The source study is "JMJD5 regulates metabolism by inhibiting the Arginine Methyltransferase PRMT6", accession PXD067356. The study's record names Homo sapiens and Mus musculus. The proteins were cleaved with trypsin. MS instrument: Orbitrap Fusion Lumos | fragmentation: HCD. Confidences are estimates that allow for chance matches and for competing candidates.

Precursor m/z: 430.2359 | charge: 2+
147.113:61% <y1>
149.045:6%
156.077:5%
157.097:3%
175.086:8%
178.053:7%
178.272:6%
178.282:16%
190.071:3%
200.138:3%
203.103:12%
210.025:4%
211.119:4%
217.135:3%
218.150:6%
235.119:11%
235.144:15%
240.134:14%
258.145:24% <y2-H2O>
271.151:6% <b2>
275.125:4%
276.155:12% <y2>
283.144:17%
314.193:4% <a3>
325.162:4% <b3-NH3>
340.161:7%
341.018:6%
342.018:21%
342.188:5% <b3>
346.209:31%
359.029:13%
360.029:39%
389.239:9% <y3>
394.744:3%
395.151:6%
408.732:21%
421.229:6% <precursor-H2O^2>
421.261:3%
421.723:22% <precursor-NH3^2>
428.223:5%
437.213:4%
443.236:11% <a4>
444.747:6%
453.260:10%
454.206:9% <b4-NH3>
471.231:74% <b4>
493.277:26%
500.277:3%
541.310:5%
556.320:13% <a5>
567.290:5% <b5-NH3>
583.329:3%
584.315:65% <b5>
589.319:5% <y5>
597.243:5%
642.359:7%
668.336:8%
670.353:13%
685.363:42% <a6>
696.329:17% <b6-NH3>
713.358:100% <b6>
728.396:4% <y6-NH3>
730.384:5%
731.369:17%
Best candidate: [+43.0058]-ARAELEK (high, 85%); another sequence or form (very low, 15%)
Modifications: carbamylation on the N-terminus | Monoisotopic mass: 858.4559 Da | Precursor mass error: +1.5 ppm | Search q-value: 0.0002 | Neutral mass: 858.457 Da | Residues whose order the peaks leave open: A1-R2